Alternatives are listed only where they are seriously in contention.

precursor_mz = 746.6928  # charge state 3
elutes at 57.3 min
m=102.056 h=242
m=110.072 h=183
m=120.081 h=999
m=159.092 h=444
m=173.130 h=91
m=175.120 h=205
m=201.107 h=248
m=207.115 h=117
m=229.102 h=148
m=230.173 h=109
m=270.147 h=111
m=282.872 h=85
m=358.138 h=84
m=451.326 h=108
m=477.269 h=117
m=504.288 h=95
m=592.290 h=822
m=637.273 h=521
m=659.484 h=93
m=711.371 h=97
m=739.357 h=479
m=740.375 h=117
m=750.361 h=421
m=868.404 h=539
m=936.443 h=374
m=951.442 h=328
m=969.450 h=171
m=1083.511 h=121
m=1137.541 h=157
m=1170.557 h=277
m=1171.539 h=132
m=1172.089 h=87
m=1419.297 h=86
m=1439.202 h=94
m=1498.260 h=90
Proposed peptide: (+304.21)-GDDFETVSFWLSNTC(+57.02)R
Probability: 99%
Modifications: a TMTpro tag on the N-terminus and carbamidomethylation on C15
Share of listed intensity explained: 75%
Bonds covered: 11 of 15
Protein match: Unconventional myosin-Va (Myo5a, Q99104)
Protein positions: 1546-1561
Protein's organism: Mus musculus
Observed mass: 2237.057 Da
Peak identities:
102.056,E immonium
120.081,F immonium
159.092,W immonium
175.120,y1
477.269,b2
592.290,b3
637.273,y5
711.371,a4
739.357,b4
750.361,y6
868.404,b5
936.443,y7
951.442,b6-H2O
969.450,b6
1083.511,y8
1137.541,b8-H2O
1170.557,y9

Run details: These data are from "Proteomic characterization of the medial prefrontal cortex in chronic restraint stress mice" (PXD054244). The biological source of the sample is Mus musculus. The sample: material: medial prefrontal cortex. Proteins were digested with trypsin. MS instrument: Orbitrap Fusion Lumos.